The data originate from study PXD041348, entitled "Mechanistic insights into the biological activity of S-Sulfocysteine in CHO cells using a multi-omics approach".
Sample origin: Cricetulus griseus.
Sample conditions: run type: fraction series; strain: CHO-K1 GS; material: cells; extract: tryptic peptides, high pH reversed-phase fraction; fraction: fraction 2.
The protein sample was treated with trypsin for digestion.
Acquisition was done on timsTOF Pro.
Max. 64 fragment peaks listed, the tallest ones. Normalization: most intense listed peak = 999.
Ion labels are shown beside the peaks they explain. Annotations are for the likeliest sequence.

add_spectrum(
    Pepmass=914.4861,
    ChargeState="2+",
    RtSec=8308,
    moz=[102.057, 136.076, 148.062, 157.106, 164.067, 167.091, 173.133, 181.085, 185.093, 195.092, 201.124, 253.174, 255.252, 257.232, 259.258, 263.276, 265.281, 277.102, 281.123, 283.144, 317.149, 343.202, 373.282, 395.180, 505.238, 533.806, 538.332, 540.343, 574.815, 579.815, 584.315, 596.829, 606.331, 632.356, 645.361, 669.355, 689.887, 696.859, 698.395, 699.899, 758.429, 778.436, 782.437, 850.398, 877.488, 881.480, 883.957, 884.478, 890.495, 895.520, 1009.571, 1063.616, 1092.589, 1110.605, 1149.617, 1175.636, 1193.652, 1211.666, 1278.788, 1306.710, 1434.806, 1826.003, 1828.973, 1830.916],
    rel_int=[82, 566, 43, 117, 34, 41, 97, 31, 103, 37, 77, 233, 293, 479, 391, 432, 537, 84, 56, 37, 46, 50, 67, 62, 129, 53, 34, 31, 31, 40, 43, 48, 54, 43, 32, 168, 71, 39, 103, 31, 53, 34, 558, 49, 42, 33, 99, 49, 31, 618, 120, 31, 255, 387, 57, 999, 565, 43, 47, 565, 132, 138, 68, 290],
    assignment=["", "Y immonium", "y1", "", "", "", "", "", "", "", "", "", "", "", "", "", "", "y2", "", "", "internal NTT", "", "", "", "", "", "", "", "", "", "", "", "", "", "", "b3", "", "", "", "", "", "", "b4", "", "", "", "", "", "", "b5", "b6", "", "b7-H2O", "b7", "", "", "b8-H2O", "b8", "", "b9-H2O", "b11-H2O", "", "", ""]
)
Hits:
- (tmtpro)-SNYLLNTTIAGVEE [99%]
Modified residues: a TMTpro tag on the N-terminus; Molecular formula: C74[13C]7H131N17[15N]2O28; Calculated monoisotopic mass: 1826.9586 Da; Precursor mass error: -0.5 ppm; Share of listed intensity explained: 41%; Backbone bonds with an ion: 8 of 13; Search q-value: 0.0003; Order taken from the database: S1-Y3, I9-V12